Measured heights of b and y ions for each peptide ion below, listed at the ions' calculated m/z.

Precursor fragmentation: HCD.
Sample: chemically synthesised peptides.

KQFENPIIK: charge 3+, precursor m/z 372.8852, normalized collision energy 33
147.113	100 "y1"
235.670	28 "y4++"
257.161	11 "b2"
260.197	60 "y2"
373.281	29 "y3"
404.229	21 "b3"
470.334	32 "y4"
533.272	9 "b4"
647.315	8 "b5"

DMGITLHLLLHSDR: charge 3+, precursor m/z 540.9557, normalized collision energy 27
175.119	3 "y1"
247.075	11 "b2"
257.622	2 "y4++"
304.096	15 "b3"
314.164	1 "y5++"
370.706	1 "y6++"
377.178	4 "y3"
417.180	2 "b4"
427.248	1 "y7++"
495.778	13 "y8++"
514.237	7 "y4"
518.228	1 "b5"
552.320	6 "y9++"
602.844	40 "y10++"
627.321	6 "y5"
659.385	10 "y11++"
687.896	100 "y12++"
740.405	6 "y6"
753.417	1 "y13++"
768.371	1 "b7"
853.489	6 "y7"
881.455	1 "b8"
990.548	4 "y8"
994.539	1 "b9"
1103.632	1 "y9"
1107.623	1 "b10"

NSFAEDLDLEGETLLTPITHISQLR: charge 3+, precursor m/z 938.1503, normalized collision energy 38
175.119	11 "y1"
202.082	37 "b2"
288.203	5 "y2"
349.151	63 "b3"
377.222	3 "y6++"
416.262	4 "y3"
420.188	10 "b4"
427.746	7 "y7++"
503.294	25 "y4"
532.814	16 "y9++"
549.230	3 "b5"
583.338	8 "y10++"
616.378	17 "y5"
639.880	1 "y11++"
664.257	4 "b6"
746.946	2 "y13++"
753.437	17 "y6"
839.978	2 "y15++"
854.484	23 "y7"
892.368	3 "b8"
904.499	1 "y16++"
967.568	5 "y8"
1064.621	100 "y9"
1165.669	43 "y10"
1278.753	31 "y11"
1391.837	12 "y12"
1492.885	11 "y13"
1621.927	3 "y14"
1678.949	10 "y15"
1807.991	3 "y16"

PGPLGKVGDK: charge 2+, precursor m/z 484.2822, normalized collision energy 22
147.113	16 "y1"
155.081	14 "b2"
252.134	3 "b3"
319.161	5 "y3"
365.218	11 "b4"
407.245	100 "y8++"
411.229	6 "b9++"
418.230	4 "y4"
422.240	3 "b5"
435.756	35 "y9++"
546.325	2 "y5"
550.335	5 "b6"
603.346	23 "y6"
649.403	5 "b7"
716.430	4 "y7"
813.483	20 "y8"
821.452	20 "b9"
870.504	20 "y9"

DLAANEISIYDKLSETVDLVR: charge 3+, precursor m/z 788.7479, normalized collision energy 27
175.119	14 "y1"
229.118	95 "b2"
300.155	68 "b3"
371.193	23 "b4"
387.271	9 "y3"
502.298	16 "y4"
580.338	7 "y10++"
601.367	9 "y5"
614.278	13 "b6"
702.414	14 "y6"
719.383	20 "y12++"
727.362	10 "b7"
775.925	14 "y13++"
819.441	68 "y14++"
831.457	9 "y7"
875.983	52 "y15++"
918.489	27 "y8"
940.504	32 "y16++"
997.526	77 "y17++"
1031.573	12 "y9"
1033.044	95 "y18++"
1068.563	100 "y19++"
1274.695	9 "y11"

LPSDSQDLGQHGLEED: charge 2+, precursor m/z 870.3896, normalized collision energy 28
134.045	4 "y1"
211.144	14 "b2"
263.087	4 "y2"
392.130	7 "y3"
413.203	12 "b4"
562.235	7 "y5"
589.775	6 "b11++"
618.286	22 "b12++"
674.828	15 "b13++"
699.294	30 "y6"
739.350	32 "b14++"
743.321	23 "b7"
803.871	36 "b15++"
813.848	100 "y15++"
856.405	10 "b8"
884.374	24 "y8"
997.458	21 "y9"
1041.485	5 "b10"
1112.485	13 "y10"
1178.544	8 "b11"
1240.544	10 "y11"
1327.576	11 "y12"
1442.603	7 "y13"
1529.635	19 "y14"

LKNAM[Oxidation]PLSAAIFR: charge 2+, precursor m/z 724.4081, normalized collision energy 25
175.119	5 "y1"
242.186	27 "b2"
322.187	5 "y2"
356.229	13 "b3"
427.266	9 "b4"
435.271	2 "y3"
506.309	3 "y4"
511.279	3 "y9++"
574.302	26 "b5"
577.346	5 "y5"
603.819	7 "y11++"
664.378	9 "y6"
667.866	18 "y12++"
671.354	2 "b6"
777.462	3 "y7"
784.439	4 "b7"
871.471	1 "b8"
874.515	100 "y8"
1013.545	1 "b10"
1021.550	15 "y9"
1092.587	17 "y10"
1126.629	2 "b11"
1206.630	35 "y11"
1273.697	2 "b12"

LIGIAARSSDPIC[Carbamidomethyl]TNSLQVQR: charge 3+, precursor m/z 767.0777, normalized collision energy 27
175.119	10 "y1"
227.175	34 "b2"
284.197	26 "b3"
303.178	13 "y2"
397.281	5 "b4"
402.246	14 "y3"
468.318	2 "b5"
473.259	1 "y8++"
492.777	8 "b10++"
530.305	22 "y4"
541.304	17 "b11++"
553.275	15 "y9++"
597.846	3 "b12++"
643.389	16 "y5"
658.343	14 "y11++"
677.861	2 "b13++"
695.456	2 "b7"
715.856	2 "y12++"
728.385	2 "b14++"
730.421	23 "y6"
759.372	7 "y13++"
782.488	2 "b8"
828.922	5 "b16++"
844.464	25 "y7"
869.520	3 "b9"
880.939	3 "y15++"
916.458	11 "y16++"
945.511	32 "y8"
951.976	39 "y17++"
984.547	39 "b10"
1008.518	7 "y18++"
1037.029	100 "y19++"
1081.600	8 "b11"
1093.571	4 "y20++"
1105.542	42 "y9"
1194.684	23 "b12"
1218.626	2 "y10"
1315.679	9 "y11"
1354.715	3 "b13"

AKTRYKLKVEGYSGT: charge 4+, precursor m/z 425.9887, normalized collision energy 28
120.066	100 "y1"
177.087	7 "y2"
200.139	16 "b2"
229.148	3 "b4++"
330.547	6 "b8+++"
363.569	22 "b9+++"
374.727	6 "b6++"
406.584	8 "b10+++"
425.591	10 "b11+++"
431.269	8 "b7++"
479.945	21 "b12+++"
508.956	21 "b13+++"
527.963	38 "b14+++"
544.851	11 "b9++"
609.372	10 "b10++"
620.352	19 "b5"
637.883	15 "b11++"
700.880	8 "y12++"
719.414	44 "b12++"
748.446	11 "b6"
762.930	6 "b13++"
861.531	5 "b7"